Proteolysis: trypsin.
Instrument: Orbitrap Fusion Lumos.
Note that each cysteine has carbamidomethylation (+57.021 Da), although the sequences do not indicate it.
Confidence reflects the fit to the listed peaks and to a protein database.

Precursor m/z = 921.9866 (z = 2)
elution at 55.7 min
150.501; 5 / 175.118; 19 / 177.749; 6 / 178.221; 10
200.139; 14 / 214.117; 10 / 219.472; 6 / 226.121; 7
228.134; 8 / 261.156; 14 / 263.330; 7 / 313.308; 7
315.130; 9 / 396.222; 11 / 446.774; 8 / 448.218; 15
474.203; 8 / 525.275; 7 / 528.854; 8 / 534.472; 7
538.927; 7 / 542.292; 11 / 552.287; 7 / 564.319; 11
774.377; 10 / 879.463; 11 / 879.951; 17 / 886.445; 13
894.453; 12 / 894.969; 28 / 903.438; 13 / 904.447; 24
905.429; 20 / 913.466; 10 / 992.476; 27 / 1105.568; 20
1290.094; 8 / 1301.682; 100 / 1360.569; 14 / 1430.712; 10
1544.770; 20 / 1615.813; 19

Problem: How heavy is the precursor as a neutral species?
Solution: 1841.959 Da, which is the difference m/z − 1.00728 multiplied by 2.

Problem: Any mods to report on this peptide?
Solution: No.

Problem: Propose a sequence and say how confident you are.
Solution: KVANEPVLAFTQGSPER (prob. 99%)

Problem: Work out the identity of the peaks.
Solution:
- 175.118: y1+
- 315.130: int(ANE)
- 396.222: b4-NH3+
- 448.218: int(AFTQ)
- 525.275: b5-NH3+
- 542.292: b5+
- 774.377: y7+
- 903.438: y8-H2O+
- 913.466: p-NH3++
- 992.476: y9+
- 1105.568: y10+
- 1301.682: y12+
- 1430.712: y13+
- 1544.770: y14+
- 1615.813: y15+

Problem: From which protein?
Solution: Delta-1-pyrroline-5-carboxylate dehydrogenase, mitochondrial (ALDH4A1, P30038), residues 31 to 47.

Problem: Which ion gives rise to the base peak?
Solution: What appears at m/z 1301.682 is y12+, namely the last 12 residues (PVLAFTQGSPER), charge 1+.

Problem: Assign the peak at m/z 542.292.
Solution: m/z 542.292 = b5+; the first 5 residues (KVANE), charge 1+.